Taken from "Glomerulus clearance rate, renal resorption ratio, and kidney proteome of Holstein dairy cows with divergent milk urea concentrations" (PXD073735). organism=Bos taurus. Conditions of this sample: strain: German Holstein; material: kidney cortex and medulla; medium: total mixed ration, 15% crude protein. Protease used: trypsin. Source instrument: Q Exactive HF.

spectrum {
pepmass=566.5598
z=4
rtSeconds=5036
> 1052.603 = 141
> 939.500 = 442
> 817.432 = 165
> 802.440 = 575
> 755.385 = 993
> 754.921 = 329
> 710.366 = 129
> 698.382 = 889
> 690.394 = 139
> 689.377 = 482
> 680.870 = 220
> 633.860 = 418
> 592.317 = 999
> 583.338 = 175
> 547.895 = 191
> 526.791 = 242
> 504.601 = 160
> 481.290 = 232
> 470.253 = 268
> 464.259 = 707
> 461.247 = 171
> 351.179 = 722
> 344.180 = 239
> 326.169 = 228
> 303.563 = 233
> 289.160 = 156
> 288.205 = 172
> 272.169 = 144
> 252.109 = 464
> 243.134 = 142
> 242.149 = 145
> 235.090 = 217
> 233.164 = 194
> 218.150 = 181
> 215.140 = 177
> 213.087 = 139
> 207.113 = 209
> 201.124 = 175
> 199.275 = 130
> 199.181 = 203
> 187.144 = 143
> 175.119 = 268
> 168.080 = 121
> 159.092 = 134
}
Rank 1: NHVIQYLETLLHSQQQLAK
Assignment confidence: 99%
Runners-up: none close
Modifications: none; Precursor error: -0.9 ppm; Protein: Sorting nexin-1 (SNX1, Q05B62); Organism: Bos taurus; Precursor neutral mass: 2262.210 Da; Residues the ladder does not order: N1-H2, S13-L17, A18-K19
Peak assignments: int TL-CO at 187.14; y2-NH3 at 201.12; int TL at 215.14; y2 at 218.15; int IQ at 242.15; int LE at 243.13; b2 at 252.11; int LET-H2O at 326.17; int LET at 344.18; b3 at 351.18; y8-H2O^2+ at 461.25; b4 at 464.26; y8^2+ at 470.25; y9^2+ at 526.79; y10^2+ at 583.34; b5 at 592.32; y11^2+ at 633.86; y12-H2O^2+ at 689.38; y12^2+ at 698.38; y13^2+ at 754.92; b6 at 755.39; y7 at 802.44; y8 at 939.50